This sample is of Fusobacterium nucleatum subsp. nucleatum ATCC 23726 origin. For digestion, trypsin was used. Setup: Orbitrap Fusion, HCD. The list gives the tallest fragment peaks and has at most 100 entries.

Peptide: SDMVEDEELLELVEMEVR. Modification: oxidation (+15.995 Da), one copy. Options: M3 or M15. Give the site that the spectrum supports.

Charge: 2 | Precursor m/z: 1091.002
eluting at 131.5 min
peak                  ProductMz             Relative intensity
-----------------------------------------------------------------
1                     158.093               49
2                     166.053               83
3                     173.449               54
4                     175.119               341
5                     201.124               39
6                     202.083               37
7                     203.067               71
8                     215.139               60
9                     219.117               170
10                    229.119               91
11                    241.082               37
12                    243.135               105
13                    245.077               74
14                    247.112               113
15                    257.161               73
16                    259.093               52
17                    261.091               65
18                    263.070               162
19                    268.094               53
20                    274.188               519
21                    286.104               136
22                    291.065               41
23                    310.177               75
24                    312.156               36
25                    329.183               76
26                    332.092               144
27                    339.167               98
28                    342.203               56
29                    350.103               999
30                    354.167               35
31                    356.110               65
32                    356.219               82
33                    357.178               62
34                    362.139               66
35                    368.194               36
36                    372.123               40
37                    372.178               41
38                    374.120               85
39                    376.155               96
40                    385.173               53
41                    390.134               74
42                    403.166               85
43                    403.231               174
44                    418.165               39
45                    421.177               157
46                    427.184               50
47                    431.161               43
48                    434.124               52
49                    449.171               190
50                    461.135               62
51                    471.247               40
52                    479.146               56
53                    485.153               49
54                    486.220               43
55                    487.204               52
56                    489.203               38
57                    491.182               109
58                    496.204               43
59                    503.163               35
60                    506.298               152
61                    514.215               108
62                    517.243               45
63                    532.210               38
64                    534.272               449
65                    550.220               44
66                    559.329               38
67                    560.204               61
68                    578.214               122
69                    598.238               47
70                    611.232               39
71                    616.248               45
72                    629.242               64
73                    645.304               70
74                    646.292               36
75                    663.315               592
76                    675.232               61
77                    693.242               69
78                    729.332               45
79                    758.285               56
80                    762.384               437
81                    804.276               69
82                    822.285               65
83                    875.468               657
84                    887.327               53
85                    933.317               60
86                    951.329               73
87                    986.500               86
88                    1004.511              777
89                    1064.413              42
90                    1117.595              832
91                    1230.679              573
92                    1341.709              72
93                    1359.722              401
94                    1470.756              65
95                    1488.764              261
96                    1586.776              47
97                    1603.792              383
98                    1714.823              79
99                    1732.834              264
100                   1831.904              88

M3 accounts for b3 at 350.103, y8 at 1004.511 and y9 at 1117.595, which M15 cannot do. The site turns out to be M3: SDM(+15.99)VEDEELLELVEMEVR.

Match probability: 0.99
Fragment annotation: 158.093 -> y1-17 | 175.119 -> y1 | 201.124 -> internal VE-28 | 203.067 -> b2 | 215.139 -> internal EL-28 | 219.117 -> internal M(+15.99)V-28 | 229.119 -> internal VE | 241.082 -> internal EE-18 | 243.135 -> internal EL | 245.077 -> internal ED | 247.112 -> internal M(+15.99)V | 257.161 -> y2-17 | 259.093 -> internal EE | 261.091 -> internal EM | 263.070 -> internal DM(+15.99) | 274.188 -> y2 | 286.104 -> b3-64 | 332.092 -> b3-18 | 342.203 -> internal ELV | 350.103 -> b3 | 354.167 -> internal EEL-18 | 356.110 -> internal EDE-18 | 356.219 -> internal ELL | 362.139 -> internal DM(+15.99)V | 372.123 -> internal EME-18 | 372.178 -> internal EEL | 374.120 -> internal EDE | 376.155 -> internal M(+15.99)VE | 385.173 -> b4-64 | 390.134 -> internal EME | 403.231 -> y3 | 421.177 -> a4 | 431.161 -> b4-18 | 449.171 -> b4 | 471.247 -> internal ELVE | 487.204 -> internal DEEL | 489.203 -> internal VEME | 491.182 -> internal DM(+15.99)VE | 503.163 -> internal EDEE | 514.215 -> b5-64 | 517.243 -> y4-17 | 534.272 -> y4 | 550.220 -> a5 | 560.204 -> b5-18 | 578.214 -> b5 | 629.242 -> b6-64 | 645.304 -> y5-18 | 646.292 -> y5-17 | 663.315 -> y5 | 675.232 -> b6-18 | 693.242 -> b6 | 758.285 -> b7-64 | 762.384 -> y6 | 804.276 -> b7-18 | 822.285 -> b7 | 875.468 -> y7 | 887.327 -> b8-64 | 933.317 -> b8-18 | 951.329 -> b8 | 986.500 -> y8-18 | 1004.511 -> y8 | 1064.413 -> b9 | 1117.595 -> y9 | 1230.679 -> y10 | 1341.709 -> y11-18 | 1359.722 -> y11 | 1470.756 -> y12-18 | 1488.764 -> y12 | 1586.776 -> y13-17 | 1603.792 -> y13 | 1714.823 -> y14-18 | 1732.834 -> y14 | 1831.904 -> y15